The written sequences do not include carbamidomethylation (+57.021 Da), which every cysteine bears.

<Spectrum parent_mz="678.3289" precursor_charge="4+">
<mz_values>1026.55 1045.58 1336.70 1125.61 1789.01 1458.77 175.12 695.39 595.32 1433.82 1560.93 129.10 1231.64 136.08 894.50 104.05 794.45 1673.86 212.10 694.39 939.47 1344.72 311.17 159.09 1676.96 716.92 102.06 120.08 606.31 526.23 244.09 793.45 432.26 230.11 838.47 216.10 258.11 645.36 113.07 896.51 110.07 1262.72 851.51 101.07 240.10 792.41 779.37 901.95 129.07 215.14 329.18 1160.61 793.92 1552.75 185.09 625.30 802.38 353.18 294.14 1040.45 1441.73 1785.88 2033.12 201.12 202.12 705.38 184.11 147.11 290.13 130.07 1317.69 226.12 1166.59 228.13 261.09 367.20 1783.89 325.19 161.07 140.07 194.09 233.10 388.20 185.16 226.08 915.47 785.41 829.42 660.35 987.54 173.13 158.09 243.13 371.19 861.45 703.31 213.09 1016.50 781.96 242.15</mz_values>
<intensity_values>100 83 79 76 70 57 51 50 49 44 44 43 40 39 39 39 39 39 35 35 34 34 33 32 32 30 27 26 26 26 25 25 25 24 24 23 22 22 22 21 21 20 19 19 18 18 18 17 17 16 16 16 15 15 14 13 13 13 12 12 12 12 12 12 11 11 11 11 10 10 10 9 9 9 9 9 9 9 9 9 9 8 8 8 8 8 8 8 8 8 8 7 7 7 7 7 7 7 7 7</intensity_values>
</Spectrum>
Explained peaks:
mz,ion
175.12,y1
645.36,y5
1045.58,y8
1160.61,y9
1231.64,y10
1344.72,y11
1458.77,y12
793.92,y13++
1673.86,y14
901.95,y15++
258.11,b2
371.19,b3
158.09,y1-NH3
1441.73,y12-NH3
785.41,y13-NH3++
1785.88,y15-NH3
240.10,b2-H2O
353.18,b3-H2O
102.06,a1
230.11,a2
101.07,imm. Q
104.05,imm. M
110.07,imm. H
120.08,imm. F
136.08,imm. Y
159.09,imm. W
Potential peptides:
#1 EQIWGYMESQNLADFPRPVHHR (99%)
Modifications: none
Calculated monoisotopic mass: 2709.2870 Da
Precursor error: -0.2 ppm
Explained intensity: 31%
Organism: Homo sapiens
Measured neutral mass: 2709.286 Da
Order not fixed by the main ion series: E1-Q2, W4-M7, F15-R17, P18-H21

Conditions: Species: Homo sapiens. Recorded for this sample: strain: MCF7; material: whole cell lysate; extract: affinity pull-down on immobilised UNC0965 (biotinylated UNC0638). The peptides result from digestion with trypsin. Acquired on Q Exactive. Processing: isotope clusters collapsed and converted to charge 1; other peaks left as measured.